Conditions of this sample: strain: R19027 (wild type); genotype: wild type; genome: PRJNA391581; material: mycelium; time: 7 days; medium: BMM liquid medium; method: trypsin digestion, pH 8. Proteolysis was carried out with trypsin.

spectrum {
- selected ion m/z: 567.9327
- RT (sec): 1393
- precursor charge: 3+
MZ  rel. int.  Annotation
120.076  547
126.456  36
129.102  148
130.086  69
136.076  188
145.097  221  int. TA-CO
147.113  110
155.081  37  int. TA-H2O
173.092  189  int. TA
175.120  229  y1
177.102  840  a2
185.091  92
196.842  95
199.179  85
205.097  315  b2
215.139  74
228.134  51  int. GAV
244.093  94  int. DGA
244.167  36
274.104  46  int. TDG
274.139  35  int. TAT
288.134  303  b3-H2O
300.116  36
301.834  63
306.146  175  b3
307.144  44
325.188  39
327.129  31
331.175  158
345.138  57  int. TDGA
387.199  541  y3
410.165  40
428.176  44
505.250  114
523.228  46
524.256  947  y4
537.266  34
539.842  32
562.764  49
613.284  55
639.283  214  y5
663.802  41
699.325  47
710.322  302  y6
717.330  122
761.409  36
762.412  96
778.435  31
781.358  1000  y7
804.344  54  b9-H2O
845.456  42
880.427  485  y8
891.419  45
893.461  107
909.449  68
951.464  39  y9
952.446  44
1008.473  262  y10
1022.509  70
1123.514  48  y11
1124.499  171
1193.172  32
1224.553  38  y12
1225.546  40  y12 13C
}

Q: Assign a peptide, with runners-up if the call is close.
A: {"GFTATTDGAVAADHPDR": "99%"}

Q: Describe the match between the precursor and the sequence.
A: m/z calculated: 567.9324. Resulting error: +0.5 ppm.

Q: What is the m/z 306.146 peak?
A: The signal at m/z 306.146 corresponds to b3, namely the first 3 residues (GFT), charge 1+.